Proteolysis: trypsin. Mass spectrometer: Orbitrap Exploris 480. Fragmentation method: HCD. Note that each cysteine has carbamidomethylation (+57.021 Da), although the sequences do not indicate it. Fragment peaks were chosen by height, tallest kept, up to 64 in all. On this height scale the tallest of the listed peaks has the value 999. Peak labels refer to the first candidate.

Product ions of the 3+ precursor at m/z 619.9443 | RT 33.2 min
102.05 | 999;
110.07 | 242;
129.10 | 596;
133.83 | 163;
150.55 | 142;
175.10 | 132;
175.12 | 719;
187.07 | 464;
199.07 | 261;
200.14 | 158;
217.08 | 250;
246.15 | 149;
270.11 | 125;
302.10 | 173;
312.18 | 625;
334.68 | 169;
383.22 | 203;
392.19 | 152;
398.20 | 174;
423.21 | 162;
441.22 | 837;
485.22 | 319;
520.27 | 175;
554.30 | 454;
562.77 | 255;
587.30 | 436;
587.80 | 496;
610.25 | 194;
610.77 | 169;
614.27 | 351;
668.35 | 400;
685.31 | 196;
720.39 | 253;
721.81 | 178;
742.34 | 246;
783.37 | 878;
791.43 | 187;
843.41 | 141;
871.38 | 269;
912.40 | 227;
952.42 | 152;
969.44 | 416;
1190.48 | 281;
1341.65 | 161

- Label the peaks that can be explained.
  - y1 +R, 175.12
- y2 +H, 312.18
- y3 +E, 441.22
- y4 +I, 554.30
- y5 +N, 668.35
- y5^2, 334.68
- y6 +D, 783.37
- y6^2, 392.19
- y7 +E, 912.40
- y8 +G, 969.44
- y8^2, 485.22
- y13^2, 721.81
- b2 +ES, 217.08
- b12, 1190.48
- y3-H2O, 423.21
- y8-NH3, 952.42
- b2-H2O, 199.07
- b3-H2O, 270.11
- b4-H2O, 398.20
- b7-H2O, 685.31
- b8-H2O, 742.34
- b9-H2O, 871.38
- a1, 102.05
- parent-NH3^3, 614.27
- internal GE, 187.07
- internal AK, 200.14
- internal GED, 302.10
- imm H, 110.07

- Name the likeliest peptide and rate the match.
  #1 ESAKESAGEGEDNIEHR, 99%
Apparently also in the isolation window: IGEM[Oxidation]AVTHHAR (2+, m/z 619.31): y2 246.15, y3 383.22, y4 520.27, y6 720.39, y7 791.43